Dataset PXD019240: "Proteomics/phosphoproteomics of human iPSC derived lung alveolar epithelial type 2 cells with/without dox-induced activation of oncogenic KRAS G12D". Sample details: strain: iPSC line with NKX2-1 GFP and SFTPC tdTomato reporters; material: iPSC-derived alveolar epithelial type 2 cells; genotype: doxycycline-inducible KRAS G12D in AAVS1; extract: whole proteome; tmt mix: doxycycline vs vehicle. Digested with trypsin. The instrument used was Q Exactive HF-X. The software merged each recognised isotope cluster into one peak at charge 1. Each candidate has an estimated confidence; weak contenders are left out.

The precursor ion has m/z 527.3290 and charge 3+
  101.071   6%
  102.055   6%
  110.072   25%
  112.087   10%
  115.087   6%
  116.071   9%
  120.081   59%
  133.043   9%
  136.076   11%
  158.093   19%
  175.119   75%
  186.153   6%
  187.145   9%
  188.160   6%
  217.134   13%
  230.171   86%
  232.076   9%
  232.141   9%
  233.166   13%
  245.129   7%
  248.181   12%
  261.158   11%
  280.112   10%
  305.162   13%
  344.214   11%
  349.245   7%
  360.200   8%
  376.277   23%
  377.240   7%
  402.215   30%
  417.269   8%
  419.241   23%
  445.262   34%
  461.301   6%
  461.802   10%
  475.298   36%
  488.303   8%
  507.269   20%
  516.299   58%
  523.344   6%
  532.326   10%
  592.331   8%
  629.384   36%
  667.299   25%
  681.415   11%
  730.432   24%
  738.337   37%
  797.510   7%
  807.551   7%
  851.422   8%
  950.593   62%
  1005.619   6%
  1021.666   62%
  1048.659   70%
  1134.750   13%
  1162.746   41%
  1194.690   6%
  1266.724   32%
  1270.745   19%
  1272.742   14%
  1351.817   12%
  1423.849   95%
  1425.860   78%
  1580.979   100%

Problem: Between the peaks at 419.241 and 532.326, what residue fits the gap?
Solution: The difference is 113.085, which corresponds to leucine or isoleucine (L/I), residue mass 113.084.

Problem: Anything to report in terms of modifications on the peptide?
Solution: Yes, specifically a TMT 6/10/11-plex tag on the N-terminus and a TMT 6/10/11-plex tag on K2.

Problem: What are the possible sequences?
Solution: (+229.16)-FK(+229.16)TNVLPFR (confidence 99%)

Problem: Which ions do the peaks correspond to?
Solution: imm. R-NH3 at 112.09 | imm. F at 120.08 | y_1-NH3 at 158.09 | y_1 at 175.12 | whole tag at 230.17 | y_2-NH3 at 305.16 | a_1 at 349.25 | b_1 at 377.24 | y_3-NH3 at 402.22 | y_3 at 419.24 | b_4²⁺ at 475.30 | y_4 at 532.33 | a_3 at 807.55 | b_5 at 1048.66

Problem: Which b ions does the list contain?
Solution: b1, b4 and b5.

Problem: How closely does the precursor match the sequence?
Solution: Computed m/z 527.3290, giving 0.0 ppm error.

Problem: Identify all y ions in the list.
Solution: y1, y3 and y4.

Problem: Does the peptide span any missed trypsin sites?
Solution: 1 missed: after K2.